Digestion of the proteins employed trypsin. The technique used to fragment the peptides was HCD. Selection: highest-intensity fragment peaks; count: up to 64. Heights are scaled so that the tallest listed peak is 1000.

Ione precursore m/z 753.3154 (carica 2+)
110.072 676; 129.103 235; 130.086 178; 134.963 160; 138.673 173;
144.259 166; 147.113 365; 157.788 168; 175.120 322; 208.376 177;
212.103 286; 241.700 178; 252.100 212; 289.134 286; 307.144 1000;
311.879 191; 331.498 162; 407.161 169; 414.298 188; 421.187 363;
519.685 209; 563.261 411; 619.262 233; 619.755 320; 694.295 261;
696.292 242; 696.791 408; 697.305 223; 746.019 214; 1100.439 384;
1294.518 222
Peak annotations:
147.11 → y1
307.14 → y2
421.19 → y3
563.26 → y5
694.30 → y6
1100.44 → y9
619.26 → y10²⁺
1294.52 → y11
696.29 → y12²⁺
212.10 → b2
129.10 → y1-H2O
130.09 → y1-NH3
289.13 → y2-H2O
252.10 → b3-NH3
110.07 → Imm-H
696.79 → y12²⁺+i
Proposed sequence: NPGHDQYMAANC(cam)K
Estimated probability: 99%
Modifications: carbamidomethylation on C12 | Precursor mass error: -1.6 ppm | Backbone bonds with an ion: 9 of 12 | Measured neutral mass: 1504.616 Da | Residues whose order the peaks leave open: D5-Y7